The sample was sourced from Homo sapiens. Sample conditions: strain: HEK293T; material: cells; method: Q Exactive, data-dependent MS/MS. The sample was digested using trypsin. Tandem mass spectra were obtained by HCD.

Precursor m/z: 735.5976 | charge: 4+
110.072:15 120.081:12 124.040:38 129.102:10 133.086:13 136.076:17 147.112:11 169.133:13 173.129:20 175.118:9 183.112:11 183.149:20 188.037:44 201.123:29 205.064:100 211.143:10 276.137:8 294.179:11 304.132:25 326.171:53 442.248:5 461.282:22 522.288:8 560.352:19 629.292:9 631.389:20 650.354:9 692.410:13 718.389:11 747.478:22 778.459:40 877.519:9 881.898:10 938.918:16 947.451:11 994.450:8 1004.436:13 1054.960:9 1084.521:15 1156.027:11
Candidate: GM[Oxidation]VPLDPVQESSSFDLHHEATQSHFK
Confidence: 0.90
Competing matches: none
Mods: oxidation on M2
Calculated monoisotopic mass: 2938.3556 Da
Bonds covered: 7 of 25
Protein match: Zinc finger protein with KRAB and SCAN domains 1 (ZKSCAN1, P17029)
Residues: 156-181
Taxon: Homo sapiens
Neutral mass: 2938.361 Da
Ions assigned: [(205.064, "b2"), (326.171, "internal-PLD"), (304.132, "b3"), (1084.521, "y9"), (110.072, "Imm-H"), (120.081, "Imm-F"), (147.112, "y1"), (294.179, "y2"), (1156.027, "y20++"), (947.451, "y8"), (129.102, "y1-H2O"), (629.292, "b6"), (522.288, "internal-PLDPV"), (276.137, "a3")]